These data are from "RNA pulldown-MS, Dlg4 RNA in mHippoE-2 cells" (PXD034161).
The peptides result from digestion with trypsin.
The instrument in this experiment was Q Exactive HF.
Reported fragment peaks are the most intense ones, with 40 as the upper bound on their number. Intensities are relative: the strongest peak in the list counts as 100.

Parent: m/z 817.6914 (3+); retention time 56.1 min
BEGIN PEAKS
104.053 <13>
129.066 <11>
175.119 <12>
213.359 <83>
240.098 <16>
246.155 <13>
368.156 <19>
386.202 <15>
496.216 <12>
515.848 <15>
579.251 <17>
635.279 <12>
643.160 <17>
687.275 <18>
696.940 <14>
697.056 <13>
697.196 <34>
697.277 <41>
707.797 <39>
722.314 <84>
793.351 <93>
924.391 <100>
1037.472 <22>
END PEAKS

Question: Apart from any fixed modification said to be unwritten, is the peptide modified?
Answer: Yes, the peptide is modified: cyclisation to pyroglutamate on the N-terminus and oxidation on M5.

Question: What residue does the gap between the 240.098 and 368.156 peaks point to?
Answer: The residue matching the gap of 128.058 is glutamine (Q), residue mass 128.059.

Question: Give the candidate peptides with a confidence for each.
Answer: (pyro)-QQQQM(ox)EQEKQELMASMEEAR (99%)

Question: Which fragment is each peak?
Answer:
mz,ion
104.053,immonium M
175.119,y1
240.098,b2
246.155,y2
368.156,b3
386.202,int. QEK
496.216,b4
579.251,b9 2+
635.279,y5
707.797,b11 2+
722.314,y6
793.351,y7
924.391,y8
1037.472,y9

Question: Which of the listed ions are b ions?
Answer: b2, b3, b4, b9 and b11.